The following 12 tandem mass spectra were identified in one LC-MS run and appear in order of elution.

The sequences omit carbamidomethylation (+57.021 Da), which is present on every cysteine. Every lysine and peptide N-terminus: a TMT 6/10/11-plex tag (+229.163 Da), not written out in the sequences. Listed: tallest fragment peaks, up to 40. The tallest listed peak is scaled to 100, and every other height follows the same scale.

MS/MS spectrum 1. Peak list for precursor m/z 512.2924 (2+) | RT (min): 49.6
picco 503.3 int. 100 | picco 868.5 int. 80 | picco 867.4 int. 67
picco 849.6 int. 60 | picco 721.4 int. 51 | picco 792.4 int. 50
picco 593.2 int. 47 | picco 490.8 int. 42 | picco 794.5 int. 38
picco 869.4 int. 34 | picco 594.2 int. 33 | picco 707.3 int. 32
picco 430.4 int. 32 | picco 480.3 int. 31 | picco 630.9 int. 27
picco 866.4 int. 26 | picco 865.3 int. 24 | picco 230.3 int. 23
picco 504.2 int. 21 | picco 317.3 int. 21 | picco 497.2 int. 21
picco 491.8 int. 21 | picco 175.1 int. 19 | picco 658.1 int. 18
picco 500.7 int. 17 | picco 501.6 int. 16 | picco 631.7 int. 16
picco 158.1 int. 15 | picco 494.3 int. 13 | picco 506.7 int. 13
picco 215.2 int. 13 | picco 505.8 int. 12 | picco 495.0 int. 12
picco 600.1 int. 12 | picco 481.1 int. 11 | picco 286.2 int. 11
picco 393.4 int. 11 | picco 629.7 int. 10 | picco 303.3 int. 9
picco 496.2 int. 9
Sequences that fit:
1) SLYQAGR (prob. 98%)
Modifications: only the fixed ones; Chemical formula: C42[13C]4H75N12[15N]O13; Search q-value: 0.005
Annotated peaks: p-H2O 2+ at 503.3 | b6 at 849.6 | b4 at 721.4 | b5 at 792.4 | b3 at 593.2 | y5 at 594.2 | y6 at 707.3 | b2 at 430.4 | b1 at 317.3 | y1 at 175.1 | y1-NH3 at 158.1 | y3-NH3 at 286.2 | y3 at 303.3

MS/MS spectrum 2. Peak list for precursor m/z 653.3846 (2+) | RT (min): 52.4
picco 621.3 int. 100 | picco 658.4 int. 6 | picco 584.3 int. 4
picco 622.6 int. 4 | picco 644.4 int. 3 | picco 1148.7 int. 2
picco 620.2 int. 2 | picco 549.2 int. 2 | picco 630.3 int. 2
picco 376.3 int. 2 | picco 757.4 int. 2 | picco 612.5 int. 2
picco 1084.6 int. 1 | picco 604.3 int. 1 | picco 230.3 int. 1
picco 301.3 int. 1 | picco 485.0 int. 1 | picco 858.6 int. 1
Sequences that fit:
1) AM(ox)TVPGQK (prob. 90%)
Modifications: oxidation on M2; Chemical formula: C51[13C]8H102N12[15N]2O16S; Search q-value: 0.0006
Annotated peaks: y4 at 658.4 | p-H2O 2+ at 644.4 | a4 at 620.2 | b4-H2O at 630.3 | y1 at 376.3

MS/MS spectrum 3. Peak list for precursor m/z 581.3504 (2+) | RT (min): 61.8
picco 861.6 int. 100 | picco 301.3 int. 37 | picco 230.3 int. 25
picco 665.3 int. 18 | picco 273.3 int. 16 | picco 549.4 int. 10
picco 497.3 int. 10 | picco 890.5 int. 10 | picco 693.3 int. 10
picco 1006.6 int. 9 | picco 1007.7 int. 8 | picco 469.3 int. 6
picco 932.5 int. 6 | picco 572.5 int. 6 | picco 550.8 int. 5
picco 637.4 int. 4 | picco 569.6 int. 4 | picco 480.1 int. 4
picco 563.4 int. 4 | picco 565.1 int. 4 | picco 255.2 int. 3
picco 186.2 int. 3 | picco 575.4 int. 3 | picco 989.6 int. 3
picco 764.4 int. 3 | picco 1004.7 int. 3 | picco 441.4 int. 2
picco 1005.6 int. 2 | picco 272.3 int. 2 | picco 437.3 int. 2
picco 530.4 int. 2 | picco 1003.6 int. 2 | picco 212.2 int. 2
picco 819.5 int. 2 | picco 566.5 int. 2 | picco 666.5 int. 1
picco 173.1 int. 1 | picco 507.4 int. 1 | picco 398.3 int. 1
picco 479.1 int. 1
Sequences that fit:
1) APAPVPGAPR (prob. 99%)
Modifications: only the fixed ones; Chemical formula: C50[13C]4H89N14[15N]O13; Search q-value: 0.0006
Annotated peaks: y9 at 861.6 | b1 at 301.3 | b5 at 665.3 | a1 at 273.3 | y5 at 497.3 | b8 at 890.5 | y7 at 693.3 | b3 at 469.3 | p-H2O 2+ at 572.5 | a5 at 637.4 | y5-NH3 at 480.1 | y2-NH3 at 255.2 | y8 at 764.4 | a3 at 441.4 | y2 at 272.3 | b7 at 819.5 | b5 isotope at 666.5

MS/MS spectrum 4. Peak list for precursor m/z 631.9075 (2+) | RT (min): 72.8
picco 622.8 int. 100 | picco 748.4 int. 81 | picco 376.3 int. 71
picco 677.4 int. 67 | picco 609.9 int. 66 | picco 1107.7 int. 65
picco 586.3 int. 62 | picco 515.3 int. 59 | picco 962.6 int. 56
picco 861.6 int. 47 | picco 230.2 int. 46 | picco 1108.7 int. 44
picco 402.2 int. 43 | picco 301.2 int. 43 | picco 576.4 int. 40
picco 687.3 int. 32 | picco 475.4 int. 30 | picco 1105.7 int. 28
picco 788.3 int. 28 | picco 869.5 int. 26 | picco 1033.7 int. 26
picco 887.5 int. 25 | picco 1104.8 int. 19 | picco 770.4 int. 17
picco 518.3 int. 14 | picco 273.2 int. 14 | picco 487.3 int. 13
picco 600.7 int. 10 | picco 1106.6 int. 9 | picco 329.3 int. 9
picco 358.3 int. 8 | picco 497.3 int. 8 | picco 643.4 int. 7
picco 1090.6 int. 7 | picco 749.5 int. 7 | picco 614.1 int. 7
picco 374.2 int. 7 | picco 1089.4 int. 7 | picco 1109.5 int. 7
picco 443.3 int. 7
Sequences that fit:
1) ATLATTVK (prob. 99%)
Modifications: only the fixed ones; Chemical formula: C51[13C]8H105N11[15N]2O16; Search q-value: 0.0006
Annotated peaks: p-H2O 2+ at 622.8 | y5 at 748.4 | y1 at 376.3 | y4 at 677.4 | b4 at 586.3 | b3 at 515.3 | y7 at 962.6 | y6 at 861.6 | b2 at 402.2 | b1 at 301.2 | y3 at 576.4 | b5 at 687.3 | y2 at 475.4 | b6 at 788.3 | b7-H2O at 869.5 | b7 at 887.5 | b6-H2O at 770.4 | a1 at 273.2 | a3 at 487.3 | y1-H2O at 358.3 | b3-H2O at 497.3 | y5 isotope at 749.5 | a2 at 374.2

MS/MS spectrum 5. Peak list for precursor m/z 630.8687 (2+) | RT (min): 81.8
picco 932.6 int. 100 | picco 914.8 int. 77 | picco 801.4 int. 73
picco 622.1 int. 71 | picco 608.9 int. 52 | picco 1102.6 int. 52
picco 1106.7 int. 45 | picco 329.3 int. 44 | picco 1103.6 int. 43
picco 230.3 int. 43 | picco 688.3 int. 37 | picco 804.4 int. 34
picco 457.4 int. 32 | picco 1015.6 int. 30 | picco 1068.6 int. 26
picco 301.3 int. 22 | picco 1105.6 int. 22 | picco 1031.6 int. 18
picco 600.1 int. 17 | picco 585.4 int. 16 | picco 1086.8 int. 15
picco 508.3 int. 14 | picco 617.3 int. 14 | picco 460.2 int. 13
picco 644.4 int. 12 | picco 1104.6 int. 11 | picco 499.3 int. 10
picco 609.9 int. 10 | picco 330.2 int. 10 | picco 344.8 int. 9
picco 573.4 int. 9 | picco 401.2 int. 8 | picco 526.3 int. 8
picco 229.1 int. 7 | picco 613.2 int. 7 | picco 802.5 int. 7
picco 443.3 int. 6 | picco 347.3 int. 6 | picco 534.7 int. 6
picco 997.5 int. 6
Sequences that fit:
1) VQCALLTAR (prob. 99%)
Modifications: only the fixed ones; Chemical formula: C51[13C]4H98N15[15N]O15S; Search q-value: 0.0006
Annotated peaks: y8 at 932.6 | b6 at 914.8 | b5 at 801.4 | p-H2O 2+ at 622.1 | b1 at 329.3 | b4 at 688.3 | y7 at 804.4 | b2 at 457.4 | b7 at 1015.6 | b8-H2O at 1068.6 | a1 at 301.3 | b8 at 1086.8 | b3 at 617.3 | y4 at 460.2 | y6 at 644.4 | y5 at 573.4 | y2-NH3 at 229.1 | b5 isotope at 802.5 | y4-NH3 at 443.3 | y3 at 347.3 | b7-H2O at 997.5

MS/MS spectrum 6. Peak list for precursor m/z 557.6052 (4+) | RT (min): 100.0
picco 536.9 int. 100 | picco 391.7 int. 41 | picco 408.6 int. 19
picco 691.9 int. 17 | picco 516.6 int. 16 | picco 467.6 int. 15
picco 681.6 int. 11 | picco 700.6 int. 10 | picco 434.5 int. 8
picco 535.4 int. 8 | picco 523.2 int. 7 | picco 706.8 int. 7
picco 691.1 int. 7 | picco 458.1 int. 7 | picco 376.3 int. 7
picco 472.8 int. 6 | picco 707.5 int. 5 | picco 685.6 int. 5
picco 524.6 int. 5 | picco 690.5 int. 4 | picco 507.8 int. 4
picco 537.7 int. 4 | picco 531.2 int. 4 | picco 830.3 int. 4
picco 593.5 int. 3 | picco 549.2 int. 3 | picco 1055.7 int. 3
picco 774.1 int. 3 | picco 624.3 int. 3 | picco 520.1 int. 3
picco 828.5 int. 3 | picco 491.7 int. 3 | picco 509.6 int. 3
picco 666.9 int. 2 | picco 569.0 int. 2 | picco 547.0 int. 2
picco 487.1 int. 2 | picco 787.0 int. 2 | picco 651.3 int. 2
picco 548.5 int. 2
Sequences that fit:
1) KLDQVFGTFKK (prob. 90%)
Modifications: only the fixed ones; Chemical formula: C94[13C]16H179N19[15N]4O24; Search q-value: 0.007
Annotated peaks: b3 2+ at 408.6 | b2 at 700.6 | y1 at 376.3 | y6 2+ at 593.5 | y5 2+ at 520.1

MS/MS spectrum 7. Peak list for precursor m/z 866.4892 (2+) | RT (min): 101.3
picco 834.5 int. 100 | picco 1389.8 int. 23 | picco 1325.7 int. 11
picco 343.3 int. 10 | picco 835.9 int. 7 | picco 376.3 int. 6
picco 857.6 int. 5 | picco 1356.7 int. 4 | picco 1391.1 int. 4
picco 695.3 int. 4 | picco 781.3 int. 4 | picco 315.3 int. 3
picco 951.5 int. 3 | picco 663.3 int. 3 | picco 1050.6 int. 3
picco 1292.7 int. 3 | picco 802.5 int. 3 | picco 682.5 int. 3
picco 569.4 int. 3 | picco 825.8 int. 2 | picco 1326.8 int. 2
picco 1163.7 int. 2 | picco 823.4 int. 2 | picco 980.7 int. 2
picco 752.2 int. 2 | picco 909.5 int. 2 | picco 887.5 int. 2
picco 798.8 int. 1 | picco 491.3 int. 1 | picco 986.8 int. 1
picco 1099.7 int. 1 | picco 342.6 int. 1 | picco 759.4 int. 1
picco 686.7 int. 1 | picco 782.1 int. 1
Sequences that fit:
1) IPELVQANM(ox)DK (prob. 99%)
Modifications: oxidation on M9; Chemical formula: C70[13C]8H132N16[15N]2O23S; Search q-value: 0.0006
Annotated peaks: y10 at 1389.8 | b1 at 343.3 | y1 at 376.3 | p-H2O 2+ at 857.6 | b10 at 1356.7 | y10 2+ at 695.3 | a1 at 315.3 | y6 at 951.5 | y7 at 1050.6 | y9 at 1292.7 | b4 at 682.5 | b3 at 569.4 | y8 at 1163.7 | y5 at 823.4 | y2 at 491.3

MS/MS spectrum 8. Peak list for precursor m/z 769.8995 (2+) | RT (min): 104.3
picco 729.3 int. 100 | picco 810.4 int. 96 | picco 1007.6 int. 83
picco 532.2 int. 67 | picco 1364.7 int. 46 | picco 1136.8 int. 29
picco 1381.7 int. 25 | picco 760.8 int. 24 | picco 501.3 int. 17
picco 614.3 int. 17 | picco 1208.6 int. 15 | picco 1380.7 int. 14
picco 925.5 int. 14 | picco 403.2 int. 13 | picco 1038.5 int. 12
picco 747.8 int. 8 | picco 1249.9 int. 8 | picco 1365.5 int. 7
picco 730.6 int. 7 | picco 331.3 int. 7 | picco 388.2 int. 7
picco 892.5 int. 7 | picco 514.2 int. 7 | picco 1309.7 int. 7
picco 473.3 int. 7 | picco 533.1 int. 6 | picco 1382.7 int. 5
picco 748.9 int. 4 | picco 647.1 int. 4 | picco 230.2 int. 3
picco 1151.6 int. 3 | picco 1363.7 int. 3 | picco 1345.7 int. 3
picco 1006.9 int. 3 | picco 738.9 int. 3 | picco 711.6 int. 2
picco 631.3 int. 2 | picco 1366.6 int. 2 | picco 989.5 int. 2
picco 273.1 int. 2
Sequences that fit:
1) TGLIDYDELDR (prob. 99%)
Modifications: only the fixed ones; Chemical formula: C64[13C]4H108N15[15N]O24; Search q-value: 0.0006
Annotated peaks: b5 at 729.3 | y6 at 810.4 | b7 at 1007.6 | y4 at 532.2 | b10 at 1364.7 | b8 at 1136.8 | p-H2O 2+ at 760.8 | b3 at 501.3 | b4 at 614.3 | y10 at 1208.6 | y7 at 925.5 | y3 at 403.2 | y8 at 1038.5 | b9 at 1249.9 | b1 at 331.3 | b2 at 388.2 | b6 at 892.5 | y4-H2O at 514.2 | a3 at 473.3 | y4 isotope at 533.1 | y5 at 647.1 | y9 at 1151.6 | b5-H2O at 711.6 | b7-H2O at 989.5 | y2-NH3 at 273.1

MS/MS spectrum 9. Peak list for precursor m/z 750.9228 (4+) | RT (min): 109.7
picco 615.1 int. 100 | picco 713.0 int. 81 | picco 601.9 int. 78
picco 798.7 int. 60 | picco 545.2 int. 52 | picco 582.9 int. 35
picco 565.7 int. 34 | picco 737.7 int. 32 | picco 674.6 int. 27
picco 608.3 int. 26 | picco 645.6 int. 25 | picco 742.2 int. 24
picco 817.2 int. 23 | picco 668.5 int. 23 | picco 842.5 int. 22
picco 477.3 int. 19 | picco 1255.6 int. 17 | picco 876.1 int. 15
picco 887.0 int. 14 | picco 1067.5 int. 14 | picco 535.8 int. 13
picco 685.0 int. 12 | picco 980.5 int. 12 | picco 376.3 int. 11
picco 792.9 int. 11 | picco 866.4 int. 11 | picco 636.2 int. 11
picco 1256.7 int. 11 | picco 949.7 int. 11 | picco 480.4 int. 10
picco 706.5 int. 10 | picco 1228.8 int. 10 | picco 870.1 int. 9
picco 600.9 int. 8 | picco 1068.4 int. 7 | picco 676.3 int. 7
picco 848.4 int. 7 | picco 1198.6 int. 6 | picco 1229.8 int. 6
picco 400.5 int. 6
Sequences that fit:
1) KVLCLGVPVAHLGMSNEEMTK (prob. 99%)
Modifications: only the fixed ones; Chemical formula: C123[13C]12H229N30[15N]3O36S3; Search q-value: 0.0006
Annotated peaks: b7 2+ at 615.1 | b9 2+ at 713.0 | b13 3+ at 601.9 | b18 3+ at 798.7 | b11 3+ at 545.2 | b12 3+ at 582.9 | b6 2+ at 565.7 | y4 at 737.7 | b15 3+ at 674.6 | y3 at 608.3 | b14 3+ at 645.6 | b11 2+ at 817.2 | b2-H2O at 668.5 | b19 3+ at 842.5 | y2 at 477.3 | y9 at 1255.6 | b20 3+ at 876.1 | y14 2+ at 887.0 | y7 at 1067.5 | y10 2+ at 685.0 | y6 at 980.5 | y1 at 376.3 | y5 at 866.4 | y9 isotope at 1256.7 | b4 2+ at 480.4 | b7 at 1228.8 | y7 isotope at 1068.4 | y5-H2O at 848.4 | y8 at 1198.6 | b7 isotope at 1229.8 | b3 2+ at 400.5

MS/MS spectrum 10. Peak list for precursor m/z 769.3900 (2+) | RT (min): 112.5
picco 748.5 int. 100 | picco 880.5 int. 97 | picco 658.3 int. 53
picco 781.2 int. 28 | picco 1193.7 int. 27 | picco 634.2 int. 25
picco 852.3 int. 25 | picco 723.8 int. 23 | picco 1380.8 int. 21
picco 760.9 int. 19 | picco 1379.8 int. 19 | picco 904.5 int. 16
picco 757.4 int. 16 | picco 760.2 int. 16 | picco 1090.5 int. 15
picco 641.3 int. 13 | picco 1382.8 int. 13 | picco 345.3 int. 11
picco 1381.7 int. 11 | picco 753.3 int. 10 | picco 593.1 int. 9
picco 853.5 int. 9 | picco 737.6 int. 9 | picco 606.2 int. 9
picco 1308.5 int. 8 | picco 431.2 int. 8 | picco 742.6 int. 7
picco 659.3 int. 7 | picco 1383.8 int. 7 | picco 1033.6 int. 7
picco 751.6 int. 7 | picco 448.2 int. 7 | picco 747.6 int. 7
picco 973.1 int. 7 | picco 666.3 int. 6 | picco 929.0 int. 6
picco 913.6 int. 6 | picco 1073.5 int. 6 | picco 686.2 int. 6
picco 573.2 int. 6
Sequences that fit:
1) DCEFVPICLR (prob. 99%)
Modifications: only the fixed ones; Chemical formula: C64[13C]4H109N16[15N]O19S2; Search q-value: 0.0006
Annotated peaks: b5 at 880.5 | y5 at 658.3 | b4 at 781.2 | y9 at 1193.7 | b3 at 634.2 | a5 at 852.3 | y7 at 904.5 | y6 at 757.4 | p-H2O 2+ at 760.2 | b7 at 1090.5 | y5-NH3 at 641.3 | b1 at 345.3 | a4 at 753.3 | a3 at 606.2 | y3-NH3 at 431.2 | y5 isotope at 659.3 | y8 at 1033.6 | y3 at 448.2 | b7-NH3 at 1073.5

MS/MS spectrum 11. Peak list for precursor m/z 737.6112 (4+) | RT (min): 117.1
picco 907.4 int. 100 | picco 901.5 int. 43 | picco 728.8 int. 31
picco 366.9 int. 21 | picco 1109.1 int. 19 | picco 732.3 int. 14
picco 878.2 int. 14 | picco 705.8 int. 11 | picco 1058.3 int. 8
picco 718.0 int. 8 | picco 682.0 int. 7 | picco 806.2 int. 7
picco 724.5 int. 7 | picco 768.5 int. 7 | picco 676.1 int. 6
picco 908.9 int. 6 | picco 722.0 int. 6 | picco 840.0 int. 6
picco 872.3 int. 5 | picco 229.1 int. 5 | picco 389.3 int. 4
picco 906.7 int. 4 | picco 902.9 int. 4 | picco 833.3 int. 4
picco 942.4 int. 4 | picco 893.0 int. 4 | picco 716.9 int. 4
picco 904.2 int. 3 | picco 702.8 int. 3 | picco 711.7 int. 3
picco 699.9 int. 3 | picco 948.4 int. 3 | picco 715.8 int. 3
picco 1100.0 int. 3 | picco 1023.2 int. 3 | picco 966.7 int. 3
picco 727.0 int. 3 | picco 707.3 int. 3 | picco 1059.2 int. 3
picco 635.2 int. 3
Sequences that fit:
1) DLSDTINACHCDSVIIATPMDLTR (prob. 90%)
Modifications: only the fixed ones; Chemical formula: C119[13C]4H204N33[15N]O43S3; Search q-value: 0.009
Annotated peaks: y6 2+ at 366.9 | y6 at 732.3 | b17 2+ at 1058.3 | y3 at 389.3 | y7 at 833.3 | y5 at 635.2

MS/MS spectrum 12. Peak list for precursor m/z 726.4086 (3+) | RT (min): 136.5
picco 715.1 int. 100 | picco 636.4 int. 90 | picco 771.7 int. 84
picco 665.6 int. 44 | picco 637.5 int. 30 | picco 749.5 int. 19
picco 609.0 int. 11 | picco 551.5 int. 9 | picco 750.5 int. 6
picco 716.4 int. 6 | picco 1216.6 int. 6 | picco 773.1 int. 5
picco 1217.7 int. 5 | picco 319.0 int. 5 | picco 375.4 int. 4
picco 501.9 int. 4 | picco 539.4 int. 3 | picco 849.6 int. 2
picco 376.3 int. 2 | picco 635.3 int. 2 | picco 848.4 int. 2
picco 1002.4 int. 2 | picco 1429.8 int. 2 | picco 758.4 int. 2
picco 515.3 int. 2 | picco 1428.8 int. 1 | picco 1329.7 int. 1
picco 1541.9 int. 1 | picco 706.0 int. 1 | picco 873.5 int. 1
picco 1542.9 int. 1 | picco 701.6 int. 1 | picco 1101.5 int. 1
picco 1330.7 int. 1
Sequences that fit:
1) TIADGADEVDLVIPYK (prob. 99%)
Modifications: only the fixed ones; Chemical formula: C93[13C]8H163N19[15N]2O31; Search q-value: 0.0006
Annotated peaks: b12 2+ at 715.1 | y3 at 636.4 | b13 2+ at 771.7 | b11 2+ at 665.6 | y3 isotope at 637.5 | y4 at 749.5 | b10 2+ at 609.0 | b9 2+ at 551.5 | y4 isotope at 750.5 | b10 at 1216.6 | b10 isotope at 1217.7 | y3 2+ at 319.0 | y4 2+ at 375.4 | b8 2+ at 501.9 | y2 at 539.4 | y1 at 376.3 | y5 at 848.4 | b8 at 1002.4 | b6 at 758.4 | b3 at 515.3 | b12 at 1428.8 | b11 at 1329.7 | b13 at 1541.9 | b7 at 873.5 | b13 isotope at 1542.9 | b9 at 1101.5 | b11 isotope at 1330.7

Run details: Biological source: Paratrimastix pyriformis. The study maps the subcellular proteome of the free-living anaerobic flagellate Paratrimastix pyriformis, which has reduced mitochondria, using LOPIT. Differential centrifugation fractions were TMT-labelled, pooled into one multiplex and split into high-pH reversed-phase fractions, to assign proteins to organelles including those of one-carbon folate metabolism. Sample conditions: material: cells; tmt channels: differential centrifugation subcellular fractions (LOPIT). Proteins were proteolysed with trypsin. Tandem mass spectra were obtained on Orbitrap Fusion by means of CID fragmentation. The fragment scans are low resolution (about ±0.5 m/z).